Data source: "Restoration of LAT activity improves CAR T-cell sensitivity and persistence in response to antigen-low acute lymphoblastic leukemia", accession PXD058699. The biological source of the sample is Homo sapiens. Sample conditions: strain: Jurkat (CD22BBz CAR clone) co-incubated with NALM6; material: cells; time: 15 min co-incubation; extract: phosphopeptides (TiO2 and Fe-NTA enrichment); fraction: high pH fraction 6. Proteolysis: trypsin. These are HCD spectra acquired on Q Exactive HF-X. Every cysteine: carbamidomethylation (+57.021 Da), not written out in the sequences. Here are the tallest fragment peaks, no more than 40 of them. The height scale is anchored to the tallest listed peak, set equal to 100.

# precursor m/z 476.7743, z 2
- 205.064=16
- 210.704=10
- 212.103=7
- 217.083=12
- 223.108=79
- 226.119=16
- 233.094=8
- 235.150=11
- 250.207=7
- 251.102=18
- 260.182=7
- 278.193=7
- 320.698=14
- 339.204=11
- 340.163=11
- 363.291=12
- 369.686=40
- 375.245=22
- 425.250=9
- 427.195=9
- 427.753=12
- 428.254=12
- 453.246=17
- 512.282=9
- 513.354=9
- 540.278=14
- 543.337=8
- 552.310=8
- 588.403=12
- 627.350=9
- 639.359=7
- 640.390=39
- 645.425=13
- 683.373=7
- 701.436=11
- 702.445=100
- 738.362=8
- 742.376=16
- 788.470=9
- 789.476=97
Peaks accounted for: 250.207 is y2 | 363.291 is y3 | 588.403 is y5 | 645.425 is y6 | 702.445 is y7 | 789.476 is y8 | 251.102 is b2 | 233.094 is b2-H2O | 223.108 is a2 | 212.103 is int GGP | 226.119 is int PQ | 339.204 is int PQI | 340.163 is int GGPQ
Proposed peptides:
  YSGGPQIVK[Label:2H(4)] (prob. 99%)
PTMs: a SILAC label on K9
Elemental formula: C43H65[2H]4N11O13
Mass error: +1.4 ppm
Explained intensity: 53%
Protein match: Serine/threonine-protein phosphatase 2A 56 kDa regulatory subunit delta isoform (PPP2R5D, Q14738)
Observed mass: 951.534 Da